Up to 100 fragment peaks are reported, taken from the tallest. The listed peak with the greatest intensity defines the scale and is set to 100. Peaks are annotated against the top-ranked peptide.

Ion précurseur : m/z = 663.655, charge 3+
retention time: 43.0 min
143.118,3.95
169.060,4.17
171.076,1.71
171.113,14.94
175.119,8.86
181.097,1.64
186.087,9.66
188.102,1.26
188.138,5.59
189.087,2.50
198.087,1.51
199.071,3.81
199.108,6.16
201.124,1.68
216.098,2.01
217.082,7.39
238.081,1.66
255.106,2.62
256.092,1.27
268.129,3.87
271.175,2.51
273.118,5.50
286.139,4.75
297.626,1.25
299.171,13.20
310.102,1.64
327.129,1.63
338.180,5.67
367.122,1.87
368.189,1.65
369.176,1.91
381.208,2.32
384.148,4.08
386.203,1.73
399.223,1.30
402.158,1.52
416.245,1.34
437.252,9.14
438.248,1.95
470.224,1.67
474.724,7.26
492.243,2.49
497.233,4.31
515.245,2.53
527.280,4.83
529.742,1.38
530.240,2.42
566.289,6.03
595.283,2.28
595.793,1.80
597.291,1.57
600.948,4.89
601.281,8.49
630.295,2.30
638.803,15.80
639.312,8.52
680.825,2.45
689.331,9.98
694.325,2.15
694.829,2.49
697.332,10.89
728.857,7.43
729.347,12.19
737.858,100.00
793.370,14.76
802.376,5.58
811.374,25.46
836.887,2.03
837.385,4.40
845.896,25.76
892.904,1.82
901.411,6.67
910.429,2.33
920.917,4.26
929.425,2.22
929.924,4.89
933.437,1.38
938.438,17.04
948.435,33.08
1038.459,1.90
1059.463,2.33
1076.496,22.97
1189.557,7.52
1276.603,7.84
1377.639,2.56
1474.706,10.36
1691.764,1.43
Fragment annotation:
m/z 143.118: a2
m/z 171.076: int(TS-H2O)
m/z 171.113: b2
m/z 175.119: y1
m/z 181.097: int(PT-H2O)
m/z 186.087: int(GQ)
m/z 188.102: int(QS-CO)
m/z 189.087: int(TS)
m/z 198.087: int(QS-H2O)
m/z 199.071: int(SE-H2O)
m/z 199.108: int(PT)
m/z 201.124: int(SL)
m/z 216.098: int(QS)
m/z 217.082: int(SE)
m/z 255.106: int(GQS-H2O)
m/z 268.129: int(PTS-H2O)
m/z 271.175: a3
m/z 273.118: int(GQS)
m/z 286.139: int(PTS)
m/z 299.171: b3
m/z 338.180: y2
m/z 368.189: b4-H2O
m/z 369.176: b4-NH3
m/z 386.203: b4
m/z 399.223: int(PTSL)
m/z 437.252: y3
m/z 474.724: y7²⁺
m/z 497.233: b5-H2O
m/z 515.245: b5
m/z 527.280: int(PTSLQ)
m/z 529.742: y8-H2O²⁺
m/z 530.240: y8-NH3²⁺
m/z 566.289: y4
m/z 595.283: y9²⁺
m/z 630.295: y10-NH3²⁺
m/z 638.803: y10²⁺
m/z 680.825: y11-NH3²⁺
m/z 689.331: y11²⁺
m/z 697.332: y5
m/z 728.857: y12-H2O²⁺
m/z 729.347: y12-NH3²⁺
m/z 737.858: y12²⁺
m/z 793.370: y6-H2O
m/z 802.376: y13²⁺
m/z 811.374: y6
m/z 836.887: y14-H2O²⁺
m/z 837.385: y14-NH3²⁺
m/z 845.896: y14²⁺
m/z 901.411: y15-NH3²⁺
m/z 929.425: y16-H2O²⁺
m/z 929.924: y16-NH3²⁺
m/z 938.438: y16²⁺
m/z 948.435: y7
m/z 1059.463: y8-NH3
m/z 1076.496: y8
m/z 1189.557: y9
m/z 1276.603: y10
m/z 1377.639: y11
m/z 1474.706: y12
Leading candidate: LGQSEPTSLQHNMEVYR
Reliability: 0.99
Intensity explained: 87%
Backbone bonds with an ion: 16 of 16
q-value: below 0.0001
Protein match: transketolase (100115215, A0A7M7G1J0)
Residues: 187-203
Protein's organism: Nasonia vitripennis
Measured neutral mass: 1987.943 Da

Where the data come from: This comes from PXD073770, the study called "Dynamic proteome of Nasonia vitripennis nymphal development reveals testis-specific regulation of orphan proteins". Sampled organism(s): Nasonia vitripennis. Cleavage enzyme: trypsin. These spectra were measured on Q Exactive HF.